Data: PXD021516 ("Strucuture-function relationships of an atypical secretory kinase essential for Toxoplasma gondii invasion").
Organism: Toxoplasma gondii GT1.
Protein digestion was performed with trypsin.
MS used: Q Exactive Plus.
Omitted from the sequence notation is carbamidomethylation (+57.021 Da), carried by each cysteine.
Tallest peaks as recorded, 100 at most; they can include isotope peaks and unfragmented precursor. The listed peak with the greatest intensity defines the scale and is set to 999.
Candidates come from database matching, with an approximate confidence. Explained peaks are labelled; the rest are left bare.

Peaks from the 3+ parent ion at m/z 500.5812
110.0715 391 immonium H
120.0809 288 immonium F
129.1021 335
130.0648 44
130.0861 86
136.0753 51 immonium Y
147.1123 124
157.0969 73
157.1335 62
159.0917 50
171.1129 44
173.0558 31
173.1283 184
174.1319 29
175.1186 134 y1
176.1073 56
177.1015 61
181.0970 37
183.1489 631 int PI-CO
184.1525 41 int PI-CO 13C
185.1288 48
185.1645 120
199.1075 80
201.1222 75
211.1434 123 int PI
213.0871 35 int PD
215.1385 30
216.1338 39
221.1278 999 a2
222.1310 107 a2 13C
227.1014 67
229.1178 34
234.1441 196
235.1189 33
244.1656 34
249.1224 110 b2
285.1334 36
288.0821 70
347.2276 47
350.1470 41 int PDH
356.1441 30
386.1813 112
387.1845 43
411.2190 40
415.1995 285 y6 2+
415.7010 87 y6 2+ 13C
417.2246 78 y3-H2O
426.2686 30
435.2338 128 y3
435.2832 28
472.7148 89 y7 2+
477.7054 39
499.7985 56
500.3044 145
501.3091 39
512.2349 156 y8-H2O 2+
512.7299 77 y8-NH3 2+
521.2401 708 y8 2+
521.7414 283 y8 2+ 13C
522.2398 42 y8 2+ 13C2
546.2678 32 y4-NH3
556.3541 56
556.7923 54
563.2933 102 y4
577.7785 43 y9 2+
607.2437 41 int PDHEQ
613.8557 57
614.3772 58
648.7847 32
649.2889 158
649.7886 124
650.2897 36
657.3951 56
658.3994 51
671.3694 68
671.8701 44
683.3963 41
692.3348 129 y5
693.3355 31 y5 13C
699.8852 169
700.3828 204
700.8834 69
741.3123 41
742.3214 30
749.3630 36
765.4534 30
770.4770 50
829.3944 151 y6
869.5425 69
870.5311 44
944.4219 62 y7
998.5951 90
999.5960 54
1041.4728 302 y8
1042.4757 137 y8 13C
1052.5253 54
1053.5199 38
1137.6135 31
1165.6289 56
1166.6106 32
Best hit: TFPIPDHEQPYR
Conf.: 99%
Molecular formula: C69H98N18O20; Precursor mass error: +0.9 ppm; Intensity explained: 56%; Protein: Uncharacterized protein (TGGT1_282180, A0A125YV76); Position in protein: 254-265; Observed mass: 1498.722 Da; Order not shown by the fragments: T1-F2, P10-Y11